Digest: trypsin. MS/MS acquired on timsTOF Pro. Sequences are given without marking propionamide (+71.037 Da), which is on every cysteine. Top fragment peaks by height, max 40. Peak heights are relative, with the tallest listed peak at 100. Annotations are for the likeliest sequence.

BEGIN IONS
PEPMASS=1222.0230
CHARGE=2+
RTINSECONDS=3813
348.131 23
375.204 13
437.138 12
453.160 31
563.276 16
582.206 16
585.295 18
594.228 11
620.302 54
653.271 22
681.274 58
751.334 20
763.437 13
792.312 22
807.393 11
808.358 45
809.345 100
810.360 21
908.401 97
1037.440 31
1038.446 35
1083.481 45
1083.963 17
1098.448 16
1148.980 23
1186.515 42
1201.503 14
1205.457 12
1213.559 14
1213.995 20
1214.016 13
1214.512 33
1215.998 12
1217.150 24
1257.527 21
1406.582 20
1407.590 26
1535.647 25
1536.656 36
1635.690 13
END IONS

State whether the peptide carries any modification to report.
No, there is none to report.

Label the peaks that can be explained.
b3 453.160; y5 563.276; b4 582.206; y6 620.302; b5 681.274; y7 751.334; b6-NH3 792.312; y8 808.358; b6 809.345; b7 908.401; b8 1037.440; b8 M+1 1038.446; y11 1186.515; b10 1257.527; y13 1406.582; y13 M+1 1407.590; y14 1535.647; y14 M+1 1536.656; b13 1635.690

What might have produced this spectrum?
FMCEVQVEGYNYTGMGNSTNK
Chance of being right: 99%

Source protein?
ATP-dependent RNA helicase A (DHX9, Q08211), residues 34 to 54.